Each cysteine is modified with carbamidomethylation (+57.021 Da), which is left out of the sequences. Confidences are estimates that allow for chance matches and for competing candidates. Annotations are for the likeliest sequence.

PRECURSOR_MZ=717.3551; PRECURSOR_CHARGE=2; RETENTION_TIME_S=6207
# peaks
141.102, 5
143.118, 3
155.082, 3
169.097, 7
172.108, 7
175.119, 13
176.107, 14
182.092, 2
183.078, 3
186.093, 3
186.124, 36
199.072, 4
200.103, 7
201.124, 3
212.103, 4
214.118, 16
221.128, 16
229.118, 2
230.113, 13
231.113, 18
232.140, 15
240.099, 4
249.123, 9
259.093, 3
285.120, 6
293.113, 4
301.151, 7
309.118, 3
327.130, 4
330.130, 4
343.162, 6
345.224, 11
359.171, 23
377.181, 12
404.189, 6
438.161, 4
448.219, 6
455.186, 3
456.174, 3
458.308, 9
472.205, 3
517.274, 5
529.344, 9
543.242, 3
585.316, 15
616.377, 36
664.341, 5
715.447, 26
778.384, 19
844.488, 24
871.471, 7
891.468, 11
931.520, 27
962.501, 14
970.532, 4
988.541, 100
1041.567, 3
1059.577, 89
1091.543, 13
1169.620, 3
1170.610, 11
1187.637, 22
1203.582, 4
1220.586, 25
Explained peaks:
mz,ion
175.119,y1
404.189,y3
517.274,y4
664.341,y5
778.384,y6
891.468,y7
962.501,y8
1091.543,y9
1220.586,y10
214.118,b2
343.162,b3
472.205,b4
543.242,b5
186.124,a2
330.130,int. EEA
Suggested sequence: NVEEAINFINDR (high)
Elemental formula: C61H96N18O22
Theoretical neutral mass: 1432.6947 Da
Precursor mass error: +0.7 ppm
Share of listed intensity explained: 22%
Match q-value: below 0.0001
Source protein: Aldehyde dehydrogenase family 3 member A2 (Aldh3a2, P30839)
Position in protein: 344-355
Protein's organism: Rattus norvegicus
Order not fixed by the main ion series: N1-V2, N10-D11

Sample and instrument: Biological source: Rattus norvegicus. The sample: strain: Sprague-Dawley; material: liver; treatment: none (standard diet alone); dose: 0 mg/kg body weight; medium: standard diet; time: 12 weeks. The protease here was trypsin. Instrument: Q Exactive (fragmentation by HCD).